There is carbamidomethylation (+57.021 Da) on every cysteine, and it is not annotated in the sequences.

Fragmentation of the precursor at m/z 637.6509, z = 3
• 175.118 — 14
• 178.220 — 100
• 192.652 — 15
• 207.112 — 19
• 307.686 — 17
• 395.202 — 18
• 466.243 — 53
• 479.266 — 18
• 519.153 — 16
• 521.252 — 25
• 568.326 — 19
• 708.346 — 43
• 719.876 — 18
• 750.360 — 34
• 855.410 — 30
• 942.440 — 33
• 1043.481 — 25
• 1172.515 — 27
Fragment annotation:
  175.118 y1
  395.202 y3
  466.243 y4
  708.346 y6
  855.410 y7
  942.440 y8
  1043.481 y9
  1172.515 y10
  479.266 b5-H2O
  750.360 b13-NH3 2+
Assignment: GPQTLK[GG]ETSFNQAYGR [99%]
Chemical formula: C82H127N25O28; Theoretical neutral mass: 1909.9282 Da; Mass error: +1.4 ppm; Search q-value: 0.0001; Protein: Serine/threonine-protein kinase mTOR (MTOR, P42345); Location: 2061-2076; Organism: Homo sapiens; Residues whose order the peaks leave open: G1-K6, N11-Q12, Y14-G15

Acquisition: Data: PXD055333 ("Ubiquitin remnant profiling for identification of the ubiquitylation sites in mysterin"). The sample comes from Homo sapiens. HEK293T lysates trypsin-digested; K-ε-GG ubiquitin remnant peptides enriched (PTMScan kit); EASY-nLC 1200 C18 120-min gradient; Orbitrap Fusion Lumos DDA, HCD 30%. Sample conditions: strain: HEK293T; material: cells; genotype: mysterin RING finger mutant (H4014N) overexpression; extract: K-ε-GG ubiquitin remnant peptide enrichment. Protease for the digest: trypsin. Instrument used: Orbitrap Fusion Lumos. Fragmentation used: HCD.